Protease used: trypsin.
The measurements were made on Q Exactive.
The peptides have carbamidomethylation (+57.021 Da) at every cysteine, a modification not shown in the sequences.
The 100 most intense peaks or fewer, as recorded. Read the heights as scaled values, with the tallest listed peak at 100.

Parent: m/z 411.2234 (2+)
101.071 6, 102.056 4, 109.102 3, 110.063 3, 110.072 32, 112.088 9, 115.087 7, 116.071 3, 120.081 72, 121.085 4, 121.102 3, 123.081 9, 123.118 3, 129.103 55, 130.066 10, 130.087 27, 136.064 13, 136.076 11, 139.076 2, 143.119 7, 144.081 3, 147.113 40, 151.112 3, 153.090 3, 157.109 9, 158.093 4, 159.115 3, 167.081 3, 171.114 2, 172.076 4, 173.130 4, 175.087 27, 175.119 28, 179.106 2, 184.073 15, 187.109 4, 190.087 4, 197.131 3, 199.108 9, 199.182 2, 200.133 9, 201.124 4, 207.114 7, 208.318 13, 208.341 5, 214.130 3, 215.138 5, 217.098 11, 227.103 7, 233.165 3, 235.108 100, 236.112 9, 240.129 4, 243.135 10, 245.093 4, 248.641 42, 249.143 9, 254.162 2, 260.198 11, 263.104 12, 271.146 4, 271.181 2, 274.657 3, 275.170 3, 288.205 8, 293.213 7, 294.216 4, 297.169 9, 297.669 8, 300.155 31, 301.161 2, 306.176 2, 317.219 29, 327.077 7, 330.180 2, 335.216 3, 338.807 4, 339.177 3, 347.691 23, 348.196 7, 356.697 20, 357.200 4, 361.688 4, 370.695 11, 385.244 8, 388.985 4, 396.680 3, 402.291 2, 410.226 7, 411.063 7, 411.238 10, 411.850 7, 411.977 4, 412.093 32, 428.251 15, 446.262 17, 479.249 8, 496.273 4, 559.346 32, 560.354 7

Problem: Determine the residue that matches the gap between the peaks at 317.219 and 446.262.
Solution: Between the peaks lies a gap of 129.043, matching glutamate (E), for which the residue mass is 129.043.

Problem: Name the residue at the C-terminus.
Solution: That is lysine (K).

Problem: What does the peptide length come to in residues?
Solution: It contains 7 residues.

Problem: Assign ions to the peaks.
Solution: 147.113 y1, 260.198 y2, 317.219 y3, 446.262 y4, 559.346 y5, 263.104 b2, 129.103 y1-H2O, 130.087 y1-NH3, 428.251 y4-H2O, 245.093 b2-H2O, 235.108 a2, 300.155 int(LEG), 102.056 imm(E), 120.081 imm(F), 121.085 imm(F) isotope, 236.112 a2 isotope, 301.161 int(LEG) isotope, 560.354 y5 isotope

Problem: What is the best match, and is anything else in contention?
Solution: DFLEGLK [95%]; else DFIEGLK [5%]
I/L variants: identical fragment masses.

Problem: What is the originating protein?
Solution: GMP synthase [glutamine-hydrolyzing] (gua-3, Q7S4T9), residues 298 to 304; number of other genes with the same peptide: 1.

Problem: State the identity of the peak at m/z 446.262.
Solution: The ion at m/z 446.262 is y4, corresponding to the last 4 residues (EGLK), charge 1+.

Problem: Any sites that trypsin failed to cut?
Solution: Zero missed sites.